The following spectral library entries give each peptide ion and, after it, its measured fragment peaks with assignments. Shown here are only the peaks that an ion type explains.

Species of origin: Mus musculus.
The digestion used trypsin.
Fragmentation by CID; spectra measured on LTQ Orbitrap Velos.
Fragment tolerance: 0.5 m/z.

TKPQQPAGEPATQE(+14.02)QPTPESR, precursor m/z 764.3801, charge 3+
• peak_mz = 488.3 y = 25 id = y4
• peak_mz = 583.3 y = 7 id = b5
• peak_mz = 593.7 y = 9 id = y10^2+
• peak_mz = 658.9 y = 11 id = b13-H2O^2+
• peak_mz = 667.9 y = 19 id = b13^2+
• peak_mz = 678.0 y = 40 id = y12^2+
• peak_mz = 686.3 y = 100 id = y6
• peak_mz = 687.4 y = 39 id = y6 M+1
• peak_mz = 739.3 y = 11 id = b14^2+
• peak_mz = 797.3 y = 10 id = y7-NH3 or y15-H2O^2+
• peak_mz = 803.6 y = 58 id = b15^2+
• peak_mz = 814.4 y = 18 id = y7
• peak_mz = 855.0 y = 15 id = y16^2+
• peak_mz = 902.6 y = 9 id = b17^2+
• peak_mz = 937.4 y = 39 id = b9
• peak_mz = 957.4 y = 10 id = y8
• peak_mz = 1015.6 y = 9 id = b19^2+
• peak_mz = 1031.7 y = 40 id = y19^2+
• peak_mz = 1105.4 y = 9 id = b11
• peak_mz = 1334.6 y = 5 id = b13
Match confidence: 0.90

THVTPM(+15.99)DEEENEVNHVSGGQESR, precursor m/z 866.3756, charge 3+
• peak_mz = 338.2 y = 24 id = b3
• peak_mz = 633.4 y = 11 id = y6
• peak_mz = 720.3 y = 23 id = y7
• peak_mz = 721.4 y = 7 id = y7 M+1
• peak_mz = 798.4 y = 8 id = b7
• peak_mz = 890.1 y = 15 id = b15^2+
• peak_mz = 900.8 y = 19 id = y16^2+
• peak_mz = 939.6 y = 16 id = b16^2+
• peak_mz = 957.8 y = 11 id = y17^2+
• peak_mz = 1080.2 y = 56 id = y19^2+
• peak_mz = 1130.8 y = 60 id = y20^2+
• peak_mz = 1180.1 y = 100 id = y21^2+
Match confidence: 0.98